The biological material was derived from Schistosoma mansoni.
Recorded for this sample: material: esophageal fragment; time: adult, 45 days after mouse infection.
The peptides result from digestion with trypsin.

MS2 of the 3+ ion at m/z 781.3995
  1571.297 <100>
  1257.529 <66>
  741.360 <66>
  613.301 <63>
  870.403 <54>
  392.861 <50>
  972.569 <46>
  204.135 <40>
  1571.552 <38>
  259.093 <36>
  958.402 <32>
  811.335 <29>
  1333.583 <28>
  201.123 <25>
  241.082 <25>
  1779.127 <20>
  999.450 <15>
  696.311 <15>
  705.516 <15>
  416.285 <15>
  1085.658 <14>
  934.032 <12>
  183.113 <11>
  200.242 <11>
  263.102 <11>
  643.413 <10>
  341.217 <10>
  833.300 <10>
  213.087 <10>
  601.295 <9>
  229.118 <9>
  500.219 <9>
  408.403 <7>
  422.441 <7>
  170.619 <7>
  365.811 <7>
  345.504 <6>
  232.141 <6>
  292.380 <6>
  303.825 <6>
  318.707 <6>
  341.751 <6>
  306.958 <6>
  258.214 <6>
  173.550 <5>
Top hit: M(ox)QE(-h2o)ILQEEEELSEIVQLVGK, probability 0.85 / something else, probability 0.15
Molecular formula: C101H168N24O37S
Calculated mass: 2341.1723 Da
Mass error: +1.9 ppm
Intensity explained: 51%
Bond coverage: 10 of 19
Protein match: H(+)-transporting two-sector ATPase (A0A3Q0KP48)
Residues: 481-500
Explained peaks: 183.113 = int LS-H2O | 201.123 = int LS | 204.135 = y2 | 241.082 = int EE-H2O | 259.093 = int EE | 341.217 = int IVQ | 416.285 = y4 | 500.219 = b4 | 613.301 = b5 | 643.413 = y6 | 741.360 = b6 | 870.403 = b7 | 972.569 = y9 | 999.450 = b8 | 1085.658 = y10 | 1257.529 = b10